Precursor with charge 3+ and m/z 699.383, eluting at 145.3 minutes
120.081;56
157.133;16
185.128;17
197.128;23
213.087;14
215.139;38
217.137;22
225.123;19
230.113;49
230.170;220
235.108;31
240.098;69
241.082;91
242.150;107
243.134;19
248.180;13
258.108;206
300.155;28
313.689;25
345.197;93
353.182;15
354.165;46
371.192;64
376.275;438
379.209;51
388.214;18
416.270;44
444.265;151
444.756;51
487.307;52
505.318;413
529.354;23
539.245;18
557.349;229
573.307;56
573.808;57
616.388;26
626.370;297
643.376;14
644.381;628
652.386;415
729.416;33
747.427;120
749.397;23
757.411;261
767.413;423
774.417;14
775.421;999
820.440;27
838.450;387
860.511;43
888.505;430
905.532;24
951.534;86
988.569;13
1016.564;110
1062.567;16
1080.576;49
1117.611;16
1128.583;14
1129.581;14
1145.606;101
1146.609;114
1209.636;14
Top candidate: [TMT6plex]-DVLSMIQELADFEK[TMT6plex] - almost certain, 99%
Modified residues: a TMT 6/10/11-plex tag on the N-terminus and a TMT 6/10/11-plex tag on K14 | Monoisotopic mass: 2095.1277 Da | Matched intensity: 92% | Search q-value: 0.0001 | Taxon: Drosophila melanogaster | Residues whose order the peaks leave open: none
Marked peaks:
| m/z | ion |
|---|---|
| 376.275 | y(1) |
| 505.318 | y(2) |
| 652.386 | y(3) |
| 767.413 | y(4) |
| 838.450 | y(5) |
| 951.534 | y(6) |
| 1080.576 | y(7) |
| 345.197 | b(1) |
| 444.265 | b(2) |
| 557.349 | b(3) |
| 644.381 | b(4) |
| 775.421 | b(5) |
| 888.505 | b(6) |
| 1016.564 | b(7) |
| 1145.606 | b(8) |
| 487.307 | y(2)-18 |
| 749.397 | y(4)-18 |
| 820.440 | y(5)-18 |
| 1062.567 | y(7)-18 |
| 626.370 | b(4)-18 |
| 757.411 | b(5)-18 |
| 1128.583 | b(8)-17 |
| 416.270 | a(2) |
| 529.354 | a(3) |
| 616.388 | a(4) |
| 747.427 | a(5) |
| 860.511 | a(6) |
| 988.569 | a(7) |
| 1117.611 | a(8) |
| 157.133 | internal-LA-28 |
| 185.128 | internal-LA |
| 215.139 | internal-EL-28 |
| 225.123 | internal-EL-18 |
| 230.113 | internal-QE-28 |
| 240.098 | internal-QE-18 |
| 242.150 | internal-IQ |
| 243.134 | internal-EL |
| 258.108 | internal-QE |
| 300.155 | internal-LAD |
| 353.182 | internal-IQE-18 |
| 371.192 | internal-IQE |
| 120.081 | imm F |
| 230.170 | intact tag |
| 1129.581 | b(8)-17 M+1 |
| 1146.609 | b(8) M+1 |

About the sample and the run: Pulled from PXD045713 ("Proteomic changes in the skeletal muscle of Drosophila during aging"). Organism of origin: Drosophila melanogaster. Sample details: run type: fraction series; strain: w1118; material: thorax (skeletal muscle), male; mixed conditions: age 1 week and 8 weeks; fraction: 6. Digestion of the proteins employed trypsin. These are HCD spectra acquired on Orbitrap Fusion.